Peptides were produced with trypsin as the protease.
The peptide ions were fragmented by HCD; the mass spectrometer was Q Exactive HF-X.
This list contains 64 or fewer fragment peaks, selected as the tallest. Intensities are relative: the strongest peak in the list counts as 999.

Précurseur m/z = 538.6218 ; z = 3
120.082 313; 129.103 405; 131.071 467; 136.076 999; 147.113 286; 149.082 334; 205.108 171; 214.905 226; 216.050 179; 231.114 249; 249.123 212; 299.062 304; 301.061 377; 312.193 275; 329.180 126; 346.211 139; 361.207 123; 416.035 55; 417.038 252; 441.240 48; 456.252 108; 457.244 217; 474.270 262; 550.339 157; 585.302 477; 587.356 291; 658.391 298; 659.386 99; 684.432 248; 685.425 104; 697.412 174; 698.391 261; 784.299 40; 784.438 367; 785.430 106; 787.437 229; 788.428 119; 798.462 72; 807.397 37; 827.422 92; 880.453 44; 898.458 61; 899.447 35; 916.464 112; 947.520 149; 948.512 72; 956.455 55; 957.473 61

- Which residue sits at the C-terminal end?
  K, lysine.

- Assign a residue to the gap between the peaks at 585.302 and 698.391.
  Observed difference: 113.089. Matching residue: leucine or isoleucine (L/I). Residue mass: 113.084.

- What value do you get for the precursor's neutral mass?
  1612.844 Da, found by subtracting 1.00728 from the m/z and multiplying the difference by 3.

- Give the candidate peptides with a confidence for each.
  NKLNDLEEALQQAK (near certain, 99%)

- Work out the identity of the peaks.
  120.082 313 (?); 129.103 405 (y_1-H2O); 131.071 467 (?); 136.076 999 (?); 147.113 286 (y_1); 149.082 334 (?); 205.108 171 (?); 214.905 226 (?); 216.050 179 (?); 231.114 249 (?); 249.123 212 (?); 299.062 304 (?); 301.061 377 (?); 312.193 275 (?); 329.180 126 (y_3-NH3); 346.211 139 (y_3); 361.207 123 (?); 416.035 55 (?); 417.038 252 (?); 441.240 48 (?); 456.252 108 (?); 457.244 217 (y_4-NH3); 474.270 262 (y_4); 550.339 157 (?); 585.302 477 (b_5); 587.356 291 (y_5); 658.391 298 (y_6); 659.386 99 (?); 684.432 248 (?); 685.425 104 (?); 697.412 174 (?); 698.391 261 (b_6); 784.299 40 (?); 784.438 367 (?); 785.430 106 (?); 787.437 229 (y_7); 788.428 119 (?); 798.462 72 (?); 807.397 37 (?); 827.422 92 (b_7); 880.453 44 (?); 898.458 61 (y_8-H2O); 899.447 35 (y_8-NH3); 916.464 112 (y_8); 947.520 149 (?); 948.512 72 (?); 956.455 55 (b_8); 957.473 61 (?)

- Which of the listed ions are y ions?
  y1, y3, y4, y5, y6, y7 and y8.